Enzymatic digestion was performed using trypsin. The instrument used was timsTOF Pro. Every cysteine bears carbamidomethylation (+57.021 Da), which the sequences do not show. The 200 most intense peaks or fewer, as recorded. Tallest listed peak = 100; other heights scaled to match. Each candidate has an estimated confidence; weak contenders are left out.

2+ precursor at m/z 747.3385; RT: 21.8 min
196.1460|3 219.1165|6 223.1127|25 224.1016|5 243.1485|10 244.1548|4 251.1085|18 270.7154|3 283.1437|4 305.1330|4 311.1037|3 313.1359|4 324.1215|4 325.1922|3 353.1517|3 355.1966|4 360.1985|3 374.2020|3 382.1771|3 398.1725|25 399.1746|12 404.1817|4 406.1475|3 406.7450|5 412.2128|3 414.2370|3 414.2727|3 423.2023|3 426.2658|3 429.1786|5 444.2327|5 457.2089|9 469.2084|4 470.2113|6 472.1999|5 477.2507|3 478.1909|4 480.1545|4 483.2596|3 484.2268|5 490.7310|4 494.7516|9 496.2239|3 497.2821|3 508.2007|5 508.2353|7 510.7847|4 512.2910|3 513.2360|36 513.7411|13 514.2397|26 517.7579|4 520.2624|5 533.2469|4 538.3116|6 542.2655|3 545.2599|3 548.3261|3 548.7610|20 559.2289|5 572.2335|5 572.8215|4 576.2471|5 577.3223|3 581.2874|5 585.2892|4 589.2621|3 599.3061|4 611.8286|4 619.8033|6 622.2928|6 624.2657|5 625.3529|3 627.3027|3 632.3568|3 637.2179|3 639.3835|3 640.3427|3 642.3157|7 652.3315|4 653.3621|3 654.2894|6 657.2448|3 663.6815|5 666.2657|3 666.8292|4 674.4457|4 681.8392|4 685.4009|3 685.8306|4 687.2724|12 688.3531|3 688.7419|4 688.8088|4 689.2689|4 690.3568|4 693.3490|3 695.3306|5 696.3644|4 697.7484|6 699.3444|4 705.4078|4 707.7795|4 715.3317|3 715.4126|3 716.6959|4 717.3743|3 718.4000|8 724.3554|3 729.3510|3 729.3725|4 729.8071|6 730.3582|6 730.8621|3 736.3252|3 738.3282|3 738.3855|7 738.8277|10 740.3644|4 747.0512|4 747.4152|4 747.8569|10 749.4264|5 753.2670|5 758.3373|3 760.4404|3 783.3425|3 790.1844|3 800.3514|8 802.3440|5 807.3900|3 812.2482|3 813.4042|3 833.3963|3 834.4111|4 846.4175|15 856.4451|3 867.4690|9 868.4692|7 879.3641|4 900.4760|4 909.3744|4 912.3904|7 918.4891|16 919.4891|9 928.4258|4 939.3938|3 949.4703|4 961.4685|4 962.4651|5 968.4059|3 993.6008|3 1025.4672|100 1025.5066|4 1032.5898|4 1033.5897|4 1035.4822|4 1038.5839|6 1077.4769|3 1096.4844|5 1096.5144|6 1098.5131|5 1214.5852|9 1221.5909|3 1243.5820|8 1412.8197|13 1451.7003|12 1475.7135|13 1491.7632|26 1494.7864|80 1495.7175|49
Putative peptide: SYFAPQLDDM[Oxidation]YK - 99%
Modifications: oxidation on M10
Molecular formula: C68H96N14O22S
Error: +5.4 ppm
Share of listed intensity explained: 28%
Bonds covered: 8 of 11
Order not shown by the fragments: S1-Y2, M10-K12
Assigned peaks:
a2+: 223.11
b2+: 251.11
int. YFA: 382.18
b3+: 398.17
b3+ isotope: 399.17
y3+: 457.21
b4+: 469.21
y8++: 513.24
y8++ isotope: 513.74
y9++: 548.76
y4+: 572.23
y10++: 622.29
y5+: 687.27
parent-H2O++: 738.33
parent-NH3++: 738.83
y6+: 800.35
y7+: 928.43
y8-CH4SO+: 961.47
y8-CH4SO+ isotope: 962.47
y8+: 1025.47
y9+: 1096.48
y10+: 1243.58